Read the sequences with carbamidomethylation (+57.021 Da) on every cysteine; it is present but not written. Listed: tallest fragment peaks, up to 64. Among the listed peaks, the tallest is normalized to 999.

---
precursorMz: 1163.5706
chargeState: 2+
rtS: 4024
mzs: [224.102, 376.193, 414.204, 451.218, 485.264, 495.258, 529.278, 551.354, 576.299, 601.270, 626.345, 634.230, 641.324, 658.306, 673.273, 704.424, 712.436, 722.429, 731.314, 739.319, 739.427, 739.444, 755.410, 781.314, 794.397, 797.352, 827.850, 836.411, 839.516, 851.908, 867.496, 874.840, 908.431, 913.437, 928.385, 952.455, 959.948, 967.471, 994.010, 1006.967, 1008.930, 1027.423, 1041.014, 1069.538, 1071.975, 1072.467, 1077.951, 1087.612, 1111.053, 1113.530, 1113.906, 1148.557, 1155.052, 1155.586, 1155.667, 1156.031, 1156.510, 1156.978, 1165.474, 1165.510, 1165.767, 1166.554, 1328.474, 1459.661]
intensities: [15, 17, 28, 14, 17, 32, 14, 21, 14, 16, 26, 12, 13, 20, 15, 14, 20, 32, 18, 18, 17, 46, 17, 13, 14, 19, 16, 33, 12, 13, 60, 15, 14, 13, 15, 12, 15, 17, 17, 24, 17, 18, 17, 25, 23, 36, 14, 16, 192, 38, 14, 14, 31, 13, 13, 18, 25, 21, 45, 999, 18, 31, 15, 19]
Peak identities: {"414.20": "b5", "495.26": "b6-H2O", "529.28": "y5", "626.35": "b7", "658.31": "y6", "673.27": "y11-NH3^2", "739.43": "b8", "867.50": "b9", "967.47": "b18-H2O^2", "1041.01": "b19^2", "1069.54": "y19^2", "1155.05": "p-NH3^2", "1459.66": "y12"}
Ranking:
1. TSGPAVLIQPSMYWHEGPEAR, probability 0.90
Modified residues: none
Calculated monoisotopic mass: 2325.1212 Da
Cleavages seen: 8 of 20
Precursor neutral mass: 2325.127 Da
Order not shown by the fragments: T1-S2, G3-A5, V6-L7, P10-H15, G17-E19, A20-R21

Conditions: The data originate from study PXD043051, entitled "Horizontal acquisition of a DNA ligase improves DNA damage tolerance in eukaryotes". The biological material was derived from Adineta vaga. Sample details: material: whole animal soluble protein extract. Proteolytic enzyme: trypsin. MS instrument: timsTOF Pro.